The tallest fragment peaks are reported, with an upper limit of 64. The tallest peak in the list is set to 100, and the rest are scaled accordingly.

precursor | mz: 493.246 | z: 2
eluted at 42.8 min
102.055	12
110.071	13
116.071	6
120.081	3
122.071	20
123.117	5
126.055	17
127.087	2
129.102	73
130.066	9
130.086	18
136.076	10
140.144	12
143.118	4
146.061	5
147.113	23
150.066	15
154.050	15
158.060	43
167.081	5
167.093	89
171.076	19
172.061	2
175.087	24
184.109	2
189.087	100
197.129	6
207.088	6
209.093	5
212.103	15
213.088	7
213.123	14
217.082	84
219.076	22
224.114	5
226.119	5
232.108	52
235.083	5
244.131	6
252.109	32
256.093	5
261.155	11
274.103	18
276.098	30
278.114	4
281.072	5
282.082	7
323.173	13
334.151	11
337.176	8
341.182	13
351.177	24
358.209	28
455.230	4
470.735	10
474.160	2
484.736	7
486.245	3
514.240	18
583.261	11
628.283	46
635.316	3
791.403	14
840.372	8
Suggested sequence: (cam)-HGVYNPNK
Estimated probability: 0.55
Lower-ranked matches: H(cam)GVYNPNK - 0.30
Same sequence; the site is what is uncertain.
Protein: Malate dehydrogenase, mitochondrial (MDH2, P40926)
Position in protein: 158-165
Measured neutral mass: 984.477 Da
Labelled peaks for the leading candidate: 167.093 [a(1)], 129.102 [y(1)-H2O], 628.283 [b(5)], 252.109 [b(2)], 358.209 [y(3)], 351.177 [b(3)], 147.113 [y(1)], 514.240 [b(4)], 130.086 [y(1)-NH3], 791.403 [y(7)], 341.182 [y(3)-NH3], 110.071 [H immonium], 261.155 [y(2)], 136.076 [Y immonium], 484.736 [precursor-NH3 2+], 244.131 [y(2)-NH3], 224.114 [a(2)], 455.230 [y(4)-NH3], 486.245 [a(4)], 635.316 [y(5)]

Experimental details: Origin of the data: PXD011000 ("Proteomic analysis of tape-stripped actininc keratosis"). The sample under study is from Homo sapiens. Sample details: material: skin stratum corneum (tape strip); clinical group: actinic keratosis lesion. The enzyme used for digestion was trypsin. MS instrument: Q Exactive | fragmentation: HCD.